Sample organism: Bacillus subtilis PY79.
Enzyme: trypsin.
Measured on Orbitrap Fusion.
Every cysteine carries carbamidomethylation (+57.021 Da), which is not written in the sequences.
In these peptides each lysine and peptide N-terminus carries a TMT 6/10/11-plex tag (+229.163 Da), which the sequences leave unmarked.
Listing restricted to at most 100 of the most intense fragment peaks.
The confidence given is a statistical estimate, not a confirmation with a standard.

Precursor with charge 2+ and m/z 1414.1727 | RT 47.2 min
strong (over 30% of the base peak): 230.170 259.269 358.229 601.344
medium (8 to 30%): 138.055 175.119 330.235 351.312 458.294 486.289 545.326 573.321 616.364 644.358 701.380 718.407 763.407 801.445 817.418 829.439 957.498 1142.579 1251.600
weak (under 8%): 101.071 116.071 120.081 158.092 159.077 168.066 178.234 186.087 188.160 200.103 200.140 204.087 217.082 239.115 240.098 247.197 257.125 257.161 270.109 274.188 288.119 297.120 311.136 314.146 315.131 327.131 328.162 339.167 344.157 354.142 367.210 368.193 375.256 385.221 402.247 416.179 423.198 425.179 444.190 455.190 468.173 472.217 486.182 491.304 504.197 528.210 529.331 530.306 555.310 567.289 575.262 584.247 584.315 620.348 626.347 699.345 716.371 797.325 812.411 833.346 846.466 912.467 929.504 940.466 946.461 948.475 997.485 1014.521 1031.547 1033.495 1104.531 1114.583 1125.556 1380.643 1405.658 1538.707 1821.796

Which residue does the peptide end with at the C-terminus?
Arginine, written R.

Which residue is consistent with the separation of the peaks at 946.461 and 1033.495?
Observed 87.034, residue mass 87.032, matched to serine (S).

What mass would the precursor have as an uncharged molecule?
(m/z − 1.00728) × 2 = 2826.331 Da.

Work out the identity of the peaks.
175.119 y1 | 274.188 y2 | 402.247 y3 | 530.306 y4 | 601.344 y5 | 716.371 y6 | 817.418 y7 | 946.461 y8 | 1033.495 y9 | 1104.531 y10 | 1251.600 y11 | 1380.643 y12 | 1538.707 y14 | 358.229 b1 | 486.289 b2 | 573.321 b3 | 644.358 b4 | 701.380 b5 | 829.439 b6 | 957.498 b7 | 1014.521 b8 | 1142.579 b9 | 158.092 y1-NH3 | 257.161 y2-NH3 | 385.221 y3-NH3 | 584.315 y5-NH3 | 699.345 y6-NH3 | 555.310 b3-H2O | 626.347 b4-H2O | 812.411 b6-NH3 | 940.466 b7-NH3 | 997.485 b8-NH3 | 1125.556 b9-NH3 | 330.235 a1 | 458.294 a2 | 545.326 a3 | 616.364 a4 | 801.445 a6 | 929.504 a7 | 1114.583 a9 | 1405.658 prec-NH3(2+) | 159.077 SA internal | 186.087 GQ internal | 200.103 AQ internal | 217.082 SE internal | 257.125 QQ internal | 270.109 GTE-H2O internal | 288.119 GTE internal | 314.146 GQQ internal | 315.131 DAQ internal | 328.162 AQQ internal | 344.157 QSAG internal | 416.179 TDAQ internal | 101.071 imm. Q | 120.081 imm. F | 230.170 tag ion

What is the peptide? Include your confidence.
  QQSAGQQGQFGTEFASETDAQQVR, probability 99%

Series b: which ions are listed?
b1, b2, b3, b4, b5, b6, b7, b8 and b9.

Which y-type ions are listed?
y1, y2, y3, y4, y5, y6, y7, y8, y9, y10, y11, y12 and y14.

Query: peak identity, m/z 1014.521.
At m/z 1014.521 the ion is b8, which denotes the first 8 residues (QQSAGQQG), charge 1+.

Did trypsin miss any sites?
None were missed.